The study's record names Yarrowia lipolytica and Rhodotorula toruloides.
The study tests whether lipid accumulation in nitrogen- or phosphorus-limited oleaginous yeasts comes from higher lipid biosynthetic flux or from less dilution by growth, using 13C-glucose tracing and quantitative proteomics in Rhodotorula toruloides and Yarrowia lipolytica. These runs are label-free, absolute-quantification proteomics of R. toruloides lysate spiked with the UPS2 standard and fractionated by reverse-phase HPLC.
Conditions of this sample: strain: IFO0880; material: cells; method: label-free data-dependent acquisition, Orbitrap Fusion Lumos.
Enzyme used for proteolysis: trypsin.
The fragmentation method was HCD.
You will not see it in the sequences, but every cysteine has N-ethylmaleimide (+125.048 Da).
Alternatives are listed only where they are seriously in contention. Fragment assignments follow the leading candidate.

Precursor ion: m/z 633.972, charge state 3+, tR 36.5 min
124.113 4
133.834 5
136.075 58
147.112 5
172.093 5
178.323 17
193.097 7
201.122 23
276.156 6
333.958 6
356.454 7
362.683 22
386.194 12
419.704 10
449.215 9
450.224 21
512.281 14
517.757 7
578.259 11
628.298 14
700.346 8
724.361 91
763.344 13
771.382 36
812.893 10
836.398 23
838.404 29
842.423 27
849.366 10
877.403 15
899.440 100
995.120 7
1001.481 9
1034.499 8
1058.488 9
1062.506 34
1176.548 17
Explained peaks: 147.112 = y1 +K, 276.156 = y2 +E, 512.281 = y4 +HV, 724.361 = y6 +PD, 362.683 = y6 2+, 838.404 = y7 +N, 419.704 = y7 2+, 1058.488 = y9 +GY, 836.398 = y15 2+, 700.346 = b6, 771.382 = b7 +A, 386.194 = b7 2+, 842.423 = b8 +A, 899.440 = b9 +G, 450.224 = b9 2+, 1062.506 = b10 +Y, 1176.548 = b11 +N, 763.344 = b14 2+ +PDH, 877.403 = b16 2+ +VE, 201.122 = a2, 628.298 = p-NH3 3+, 449.215 = int PDHV, 578.259 = int PDHVE, 136.075 = Y immonium
Matches:
1. DLSRPMAAGYNPDHVEK (confidence 99%)
PTMs: none
Calculated monoisotopic mass: 1898.8945 Da
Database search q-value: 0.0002
Observed mass: 1898.894 Da